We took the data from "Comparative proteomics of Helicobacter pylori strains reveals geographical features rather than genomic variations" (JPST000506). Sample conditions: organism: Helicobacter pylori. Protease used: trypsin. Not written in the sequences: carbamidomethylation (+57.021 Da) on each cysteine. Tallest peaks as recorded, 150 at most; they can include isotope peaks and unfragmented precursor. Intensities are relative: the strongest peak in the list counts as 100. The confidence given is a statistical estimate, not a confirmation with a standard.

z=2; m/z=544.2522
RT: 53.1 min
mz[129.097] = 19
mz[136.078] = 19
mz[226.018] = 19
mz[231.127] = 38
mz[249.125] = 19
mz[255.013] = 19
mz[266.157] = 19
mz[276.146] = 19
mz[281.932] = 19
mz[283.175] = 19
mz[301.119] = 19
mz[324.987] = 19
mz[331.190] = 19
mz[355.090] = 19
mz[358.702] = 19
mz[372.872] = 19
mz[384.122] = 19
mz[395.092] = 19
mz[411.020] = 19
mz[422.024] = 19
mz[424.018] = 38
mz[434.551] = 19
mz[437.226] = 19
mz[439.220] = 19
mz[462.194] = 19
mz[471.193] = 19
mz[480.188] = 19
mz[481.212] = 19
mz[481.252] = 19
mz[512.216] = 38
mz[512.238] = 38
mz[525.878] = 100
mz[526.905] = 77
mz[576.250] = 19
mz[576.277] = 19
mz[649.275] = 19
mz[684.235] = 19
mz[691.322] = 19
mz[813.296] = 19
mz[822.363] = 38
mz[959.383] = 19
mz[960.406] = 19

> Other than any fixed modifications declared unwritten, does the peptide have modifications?
No, there is none to report.

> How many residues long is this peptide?
It contains 8 residues.

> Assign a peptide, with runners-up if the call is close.
KHMDHYEK
Conf.: confident

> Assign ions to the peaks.
136.078 is imm. Y, 249.125 is b2-NH3, 266.157 is b2, 276.146 is y2, 384.122 is internal HMD, 439.220 is y3, 462.194 is b7-H2O++, 471.193 is b7++, 480.188 is y7++, 512.238 is b4, 576.277 is y4, 649.275 is b5, 691.322 is y5, 822.363 is y6, 959.383 is y7

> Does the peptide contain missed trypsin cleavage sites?
missed=1; after K1.

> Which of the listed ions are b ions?
b2, b4, b5 and b7.

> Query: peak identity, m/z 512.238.
m/z 512.238 = b4; the first 4 residues (KHMD), charge 1+.